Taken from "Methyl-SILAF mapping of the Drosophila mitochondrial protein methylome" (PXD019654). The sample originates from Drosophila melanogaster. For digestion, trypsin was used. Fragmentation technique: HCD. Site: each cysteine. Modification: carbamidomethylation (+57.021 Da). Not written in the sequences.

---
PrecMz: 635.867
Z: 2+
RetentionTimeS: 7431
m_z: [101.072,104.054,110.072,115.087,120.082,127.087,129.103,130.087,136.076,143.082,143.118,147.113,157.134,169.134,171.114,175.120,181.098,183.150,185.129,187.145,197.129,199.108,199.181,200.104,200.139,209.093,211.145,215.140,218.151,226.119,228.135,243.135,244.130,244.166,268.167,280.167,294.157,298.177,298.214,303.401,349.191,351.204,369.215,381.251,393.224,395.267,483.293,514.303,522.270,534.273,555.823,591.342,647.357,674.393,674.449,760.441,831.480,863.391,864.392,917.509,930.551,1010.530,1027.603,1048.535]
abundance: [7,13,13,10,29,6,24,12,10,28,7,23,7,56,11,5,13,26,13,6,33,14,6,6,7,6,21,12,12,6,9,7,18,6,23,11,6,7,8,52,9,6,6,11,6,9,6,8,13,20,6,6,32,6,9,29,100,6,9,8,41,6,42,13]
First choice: AATPVALLNAMAK - very high, 99%
Elemental formula: C56H99N15O16S; Matched intensity: 68%; Bonds covered: 10 of 12; From protein: GM14349p (anon-WO0153538.36, Q9VAC1); Residues: 70-82; Precursor neutral mass: 1269.719 Da; Specificity: one end was not made by the enzyme
Labelled peaks: 147.113 y1 | 218.151 y2 | 349.191 y3 | 534.273 y5 | 647.357 y6 | 760.441 y7 | 831.480 y8 | 930.551 y9 | 1027.603 y10 | 514.303 y10++ | 143.082 b2 | 244.130 b3 | 129.103 y1-H2O | 130.087 y1-NH3 | 200.139 y2-H2O | 555.823 y11-H2O++ | 591.342 y12-H2O++ | 226.119 b3-H2O | 115.087 a2 | 143.118 internal VA-CO | 157.134 internal AL-CO | 169.134 internal PV-CO | 171.114 internal VA | 181.098 internal TP-H2O | 185.129 internal AL | 197.129 internal PV | 199.108 internal TP | 228.135 internal LN | 268.167 internal PVA | 280.167 internal TPV-H2O | 298.177 internal TPV | 298.214 internal ALL | 369.215 internal ATPV | 381.251 internal PVAL | 104.054 M immonium